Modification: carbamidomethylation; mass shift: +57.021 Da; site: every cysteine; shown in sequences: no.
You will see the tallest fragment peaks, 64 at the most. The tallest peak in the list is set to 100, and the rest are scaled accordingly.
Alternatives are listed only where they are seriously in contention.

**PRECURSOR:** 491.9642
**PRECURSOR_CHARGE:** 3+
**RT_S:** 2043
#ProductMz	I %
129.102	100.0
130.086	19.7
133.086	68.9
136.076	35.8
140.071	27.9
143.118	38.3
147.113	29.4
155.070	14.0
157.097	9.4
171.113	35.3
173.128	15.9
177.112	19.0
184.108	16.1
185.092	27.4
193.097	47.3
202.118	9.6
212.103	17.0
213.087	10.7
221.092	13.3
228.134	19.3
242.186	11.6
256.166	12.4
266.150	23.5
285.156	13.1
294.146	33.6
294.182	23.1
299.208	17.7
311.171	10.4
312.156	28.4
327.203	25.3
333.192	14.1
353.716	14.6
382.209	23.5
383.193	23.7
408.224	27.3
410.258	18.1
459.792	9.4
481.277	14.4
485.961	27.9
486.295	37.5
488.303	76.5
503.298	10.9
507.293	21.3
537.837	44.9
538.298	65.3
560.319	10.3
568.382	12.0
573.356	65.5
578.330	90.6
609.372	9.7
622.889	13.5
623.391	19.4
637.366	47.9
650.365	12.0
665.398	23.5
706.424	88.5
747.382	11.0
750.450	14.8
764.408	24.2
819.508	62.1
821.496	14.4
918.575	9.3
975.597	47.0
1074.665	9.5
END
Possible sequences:
1) QTVAVGVIKAVNFK 99%
Mods: none; Calculated monoisotopic mass: 1472.8715 Da; Precursor error: -0.5 ppm; Cleavages seen: 12 of 13; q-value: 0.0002; Protein's organism: Drosophila melanogaster; Order taken from the database: Q1-T2
Annotation:
147.11: y(1)
294.18: y(2)
408.22: y(3)
507.29: y(4)
578.33: y(5)
706.42: y(6)
353.72: y(6)++
819.51: y(7)
410.26: y(7)++
918.58: y(8)
459.79: y(8)++
975.60: y(9)
488.30: y(9)++
1074.67: y(10)
537.84: y(10)++
573.36: y(11)++
622.89: y(12)++
129.10: y(1)-H2O
130.09: y(1)-NH3
212.10: b(2)-H2O
213.09: b(2)-NH3
311.17: b(3)-H2O
312.16: b(3)-NH3
382.21: b(4)-H2O
383.19: b(4)-NH3
481.28: b(5)-H2O
538.30: b(6)-H2O
637.37: b(7)-H2O
750.45: b(8)-H2O
202.12: a(2)
485.96: p-H2O+++
143.12: internal VA-CO
157.10: internal VG
171.11: internal VA
228.13: internal AVG
242.19: internal IK
256.17: internal VGV
285.16: internal AVN
299.21: internal KAV
327.20: internal VAVG
486.30: p-H2O+++ isotope
623.39: y(12)++ isotope

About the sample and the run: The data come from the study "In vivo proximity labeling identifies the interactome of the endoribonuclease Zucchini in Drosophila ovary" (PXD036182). Derived from Drosophila melanogaster. Sample details: material: ovary; extract: streptavidin-enriched biotinylated peptides. The protease used was trypsin. Acquisition: HCD on Orbitrap Eclipse.